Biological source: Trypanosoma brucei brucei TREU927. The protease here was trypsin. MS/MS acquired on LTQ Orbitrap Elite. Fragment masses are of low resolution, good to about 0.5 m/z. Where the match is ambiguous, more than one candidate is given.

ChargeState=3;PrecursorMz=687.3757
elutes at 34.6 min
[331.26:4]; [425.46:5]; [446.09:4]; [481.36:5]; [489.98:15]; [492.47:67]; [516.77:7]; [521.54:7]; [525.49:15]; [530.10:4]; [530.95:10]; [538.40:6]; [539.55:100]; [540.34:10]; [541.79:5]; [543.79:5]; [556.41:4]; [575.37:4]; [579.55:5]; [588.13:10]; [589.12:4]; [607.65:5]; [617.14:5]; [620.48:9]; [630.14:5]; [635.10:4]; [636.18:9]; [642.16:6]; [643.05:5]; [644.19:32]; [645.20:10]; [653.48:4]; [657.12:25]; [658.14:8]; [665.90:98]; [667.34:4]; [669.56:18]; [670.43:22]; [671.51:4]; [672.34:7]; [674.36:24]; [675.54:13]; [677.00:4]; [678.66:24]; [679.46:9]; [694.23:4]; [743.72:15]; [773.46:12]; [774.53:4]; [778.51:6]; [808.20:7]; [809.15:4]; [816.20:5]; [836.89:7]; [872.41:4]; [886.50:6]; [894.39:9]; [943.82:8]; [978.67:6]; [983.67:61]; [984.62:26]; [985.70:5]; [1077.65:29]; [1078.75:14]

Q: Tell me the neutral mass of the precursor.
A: From (m/z − 1.00728) × 3 we get 2059.105 Da.

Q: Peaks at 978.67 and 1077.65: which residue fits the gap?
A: That is a gap of 98.98, so it matches valine (V) (residue mass 99.07).

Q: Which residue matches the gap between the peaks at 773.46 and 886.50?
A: The peaks are 113.04 apart, matching leucine or isoleucine (L/I) with residue mass 113.08.

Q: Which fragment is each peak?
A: y3 331.26; y5 575.37; y6 674.36; y7 773.46; y8 886.50; y9 983.67; y9^2 492.47; y10^2 541.79; y12^2 642.16; b7 778.51; b9 978.67; b9^2 489.98; b10 1077.65; b10^2 539.55; b11^2 588.13; b12^2 644.19; b14^2 743.72; b15^2 808.20; b17^2 894.39; b18^2 943.82; y6+i 675.54; y7+i 774.53; y9+i 984.62; b10+i 1078.75

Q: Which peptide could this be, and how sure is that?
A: GHKIENVAEVPLVVEDGVR
Estimated confidence: very high

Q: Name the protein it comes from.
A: Large ribosomal subunit protein uL4 (RPL4, P49669), residues 140 to 158.

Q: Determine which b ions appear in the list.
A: b7, b9, b10, b11, b12, b14, b15, b17 and b18.